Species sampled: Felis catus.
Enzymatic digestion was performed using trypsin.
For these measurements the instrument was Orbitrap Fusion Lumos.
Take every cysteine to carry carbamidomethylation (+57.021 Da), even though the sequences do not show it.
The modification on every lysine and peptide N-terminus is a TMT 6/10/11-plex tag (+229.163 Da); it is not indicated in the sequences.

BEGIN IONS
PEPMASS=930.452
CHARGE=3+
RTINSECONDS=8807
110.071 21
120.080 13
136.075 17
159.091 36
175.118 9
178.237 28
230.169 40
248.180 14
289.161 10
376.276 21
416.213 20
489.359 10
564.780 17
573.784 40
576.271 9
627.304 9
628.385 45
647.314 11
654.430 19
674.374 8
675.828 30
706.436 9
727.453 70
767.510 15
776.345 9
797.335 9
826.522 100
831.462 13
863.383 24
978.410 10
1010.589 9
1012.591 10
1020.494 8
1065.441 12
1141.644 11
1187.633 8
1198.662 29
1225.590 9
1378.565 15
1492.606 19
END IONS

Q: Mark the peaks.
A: y1+ at 175.118, y3+ at 289.161, y6+ at 576.271, y7+ at 647.314, y8+ at 776.345, y9+ at 863.383, y10+ at 978.410, y11+ at 1065.441, y14+ at 1378.565, y16+ at 1492.606, b4+ at 628.385, b5+ at 727.453, b6+ at 826.522, b7+ at 1012.591, b8+ at 1141.644, b9+ at 1198.662, immonium W at 159.091, whole tag at 230.169

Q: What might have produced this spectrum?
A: GIVEVVWEGVGGPESSDSEATGEGGR
Confidence: 0.99

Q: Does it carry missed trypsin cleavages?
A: Count: 0.

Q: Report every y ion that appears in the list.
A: y1, y3, y6, y7, y8, y9, y10, y11, y14 and y16.

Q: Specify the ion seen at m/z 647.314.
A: That peak, m/z 647.314, is y7+: the last 7 residues (ATGEGGR), charge 1+.